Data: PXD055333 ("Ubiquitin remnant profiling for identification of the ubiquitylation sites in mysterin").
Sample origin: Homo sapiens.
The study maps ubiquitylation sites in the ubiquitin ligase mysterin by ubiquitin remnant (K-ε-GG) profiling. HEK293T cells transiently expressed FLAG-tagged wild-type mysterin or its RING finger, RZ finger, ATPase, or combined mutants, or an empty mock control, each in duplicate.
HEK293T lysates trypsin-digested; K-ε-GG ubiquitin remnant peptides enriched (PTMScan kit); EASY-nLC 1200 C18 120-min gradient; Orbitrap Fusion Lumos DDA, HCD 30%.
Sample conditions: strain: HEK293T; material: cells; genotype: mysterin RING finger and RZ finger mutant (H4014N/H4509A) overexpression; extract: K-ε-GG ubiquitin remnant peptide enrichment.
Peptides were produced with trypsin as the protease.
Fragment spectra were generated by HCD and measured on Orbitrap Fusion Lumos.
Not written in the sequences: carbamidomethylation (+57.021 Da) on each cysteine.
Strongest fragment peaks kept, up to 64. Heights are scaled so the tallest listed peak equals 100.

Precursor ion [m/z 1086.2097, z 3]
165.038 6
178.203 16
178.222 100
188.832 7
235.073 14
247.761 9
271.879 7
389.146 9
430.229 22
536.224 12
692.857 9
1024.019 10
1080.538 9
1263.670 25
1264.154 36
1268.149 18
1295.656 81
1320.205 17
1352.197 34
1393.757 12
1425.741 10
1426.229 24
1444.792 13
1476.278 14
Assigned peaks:
1024.019,y16 2+
1295.656,y22 2+
1352.197,y23 2+ +I
1425.741,y24 2+ +F
1476.278,y25 2+ +T
235.073,b2 +M(ox)S
1320.205,y23-CH4SO 2+
389.146,b4-H2O
536.224,b5-H2O
1080.538,prec-NH3 3+
Peptide matches:
- M(ox)SATFIGNSTAIQELFKRISEQFTAM(ox)FR - long shot
- MSSTFIGNSTAIQELFKRISEQFTAM(ox)FR - long shot